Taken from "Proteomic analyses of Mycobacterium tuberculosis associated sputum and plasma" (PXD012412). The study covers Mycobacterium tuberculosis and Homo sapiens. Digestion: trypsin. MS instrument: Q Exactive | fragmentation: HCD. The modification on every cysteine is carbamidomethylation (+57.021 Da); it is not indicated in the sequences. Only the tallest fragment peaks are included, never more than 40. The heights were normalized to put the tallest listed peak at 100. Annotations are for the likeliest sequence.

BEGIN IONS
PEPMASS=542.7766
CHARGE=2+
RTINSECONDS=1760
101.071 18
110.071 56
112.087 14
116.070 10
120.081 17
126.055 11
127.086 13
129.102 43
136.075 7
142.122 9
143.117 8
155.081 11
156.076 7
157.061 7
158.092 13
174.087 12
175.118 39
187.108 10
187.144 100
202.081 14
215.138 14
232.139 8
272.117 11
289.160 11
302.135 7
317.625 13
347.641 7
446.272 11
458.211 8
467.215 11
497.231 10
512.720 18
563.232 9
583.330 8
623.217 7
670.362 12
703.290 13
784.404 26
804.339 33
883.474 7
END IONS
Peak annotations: 175.118 (y1+), 232.139 (y2+), 446.272 (y4+), 583.330 (y5+), 670.362 (y6+), 784.404 (y7+), 883.474 (y8+), 202.081 (b2+), 158.092 (y1-NH3+), 174.087 (a2+), 110.071 (imm(H)), 112.087 (imm(R-NH3))
Peptide matches:
1) NSVNSHTIGR (almost certain, 99%)
Modifications: none; Precursor mass error: -3.2 ppm; Bonds covered: 7 of 9; Protein: Protein-glutamine gamma-glutamyltransferase E (TGM3, Q08188); Position in protein: 412-421; Protein's organism: Homo sapiens; Measured neutral mass: 1083.539 Da; Order taken from the database: N1-S2, T7-I8